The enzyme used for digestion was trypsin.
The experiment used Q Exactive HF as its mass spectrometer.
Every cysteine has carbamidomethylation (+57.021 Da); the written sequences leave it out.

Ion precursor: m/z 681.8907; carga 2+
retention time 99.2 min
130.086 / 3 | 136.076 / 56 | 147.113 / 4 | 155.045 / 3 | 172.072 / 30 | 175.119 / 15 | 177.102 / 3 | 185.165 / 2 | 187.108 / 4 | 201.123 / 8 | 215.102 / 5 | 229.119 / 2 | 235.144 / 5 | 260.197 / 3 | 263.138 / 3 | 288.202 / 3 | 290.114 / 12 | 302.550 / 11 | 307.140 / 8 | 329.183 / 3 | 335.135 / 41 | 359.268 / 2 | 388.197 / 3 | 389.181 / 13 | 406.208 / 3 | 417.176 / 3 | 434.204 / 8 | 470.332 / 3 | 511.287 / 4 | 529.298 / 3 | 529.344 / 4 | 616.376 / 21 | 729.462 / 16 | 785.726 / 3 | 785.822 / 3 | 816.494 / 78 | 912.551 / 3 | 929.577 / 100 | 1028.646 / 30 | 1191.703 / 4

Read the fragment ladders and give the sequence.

The uncharged mass of the precursor at m/z 681.8907 (2+) is 1361.767 Da.

y ions: C-terminus first, starting mass water plus a proton (19.018):
y1 175.119: +156.101 = R
y2 288.202: +113.083 = L/I
y4 529.344: +241.142 = a gap that fits L/I + Q (order open)
y5 616.376: +87.032 = S
y6 729.462: +113.086 = L/I
y7 816.494: +87.032 = S
y8 929.577: +113.083 = L/I
y9 1028.646: +99.069 = V
y10 1191.703: +163.057 = Y
Gap between the last y ion and the whole peptide (MH+): 171.07 = a gap that fits G + N (order open)

From a start of one proton (1.007), the b ions read from the N-terminal end:
b2 172.072: +171.065 = a gap that fits G + N (order open)
b3 335.135: +163.063 = Y
b4 434.204: +99.069 = V

Combined: {171.065}YVLSLS{241.142}LR. These steps give only the mass of each gap. L = Leu or Ile.

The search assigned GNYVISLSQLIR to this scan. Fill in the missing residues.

The gap of 171.065 is GN, calculated 171.064.
The gap of 241.142 is QL, calculated 241.143.
Calculated mass 1361.767 Da; observed 1361.767 Da.

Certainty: firm
Fragment assignments: 929.577 y8; 816.494 y7; 136.076 immonium Y; 335.135 b3; 1028.646 y9; 172.072 b2; 616.376 y5; 729.462 y6; 175.119 y1; 307.140 a3; 434.204 b4; 201.123 int(IS); 235.144 int(YV-28); 1191.703 y10; 529.344 y4; 155.045 b2-17; 288.202 y2; 417.176 b4-17; 263.138 int(YV); 406.208 a4; 912.551 y8-17; 329.183 int(LSQ)